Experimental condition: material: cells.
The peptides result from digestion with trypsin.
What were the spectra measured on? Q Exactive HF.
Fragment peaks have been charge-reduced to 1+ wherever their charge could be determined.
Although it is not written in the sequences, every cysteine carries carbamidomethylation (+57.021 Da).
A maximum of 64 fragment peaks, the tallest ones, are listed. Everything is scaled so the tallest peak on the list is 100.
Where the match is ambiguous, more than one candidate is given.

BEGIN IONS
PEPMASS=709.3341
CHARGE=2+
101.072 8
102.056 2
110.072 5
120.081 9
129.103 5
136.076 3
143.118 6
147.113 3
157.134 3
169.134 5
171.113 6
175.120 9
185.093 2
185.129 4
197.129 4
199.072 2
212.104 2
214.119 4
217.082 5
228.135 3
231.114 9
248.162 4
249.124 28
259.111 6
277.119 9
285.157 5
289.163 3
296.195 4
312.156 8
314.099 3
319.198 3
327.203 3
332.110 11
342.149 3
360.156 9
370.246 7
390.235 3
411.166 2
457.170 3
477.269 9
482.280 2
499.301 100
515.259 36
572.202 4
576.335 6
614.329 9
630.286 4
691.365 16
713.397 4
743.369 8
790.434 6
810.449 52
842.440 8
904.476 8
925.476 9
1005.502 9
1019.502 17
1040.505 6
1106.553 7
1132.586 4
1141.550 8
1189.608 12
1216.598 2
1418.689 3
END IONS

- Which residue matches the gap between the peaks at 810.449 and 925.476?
  Gap of 115.027 observed, consistent with residue mass 115.027 for aspartate (D).

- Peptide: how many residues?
  13 residues.

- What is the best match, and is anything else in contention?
  EFTDDPVDPGAVR 0.99

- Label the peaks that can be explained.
    102.06 a1
  120.08 imm. F
  143.12 AV-CO internal
  169.13 PV-CO internal
  171.11 AV internal
  175.12 y1
  197.13 PV internal
  199.07 TD-H2O internal
  217.08 TD internal
  228.14 GAV internal
  249.12 a2
  259.11 b2-H2O
  277.12 b2
  312.16 DPV internal
  314.10 TDD-H2O internal
  332.11 TDD internal
  360.16 b3-H2O
  499.30 y5
  614.33 y6
  713.40 y7
  810.45 y8
  925.48 y9
  1040.51 y10
  1141.55 y11

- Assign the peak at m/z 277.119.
  The signal at m/z 277.119 is annotated b2: the first 2 residues (EF), charge 1+.

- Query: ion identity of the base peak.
  m/z: 499.301 | Ion: y5 | Description: the last 5 residues (PGAVR), charge 1+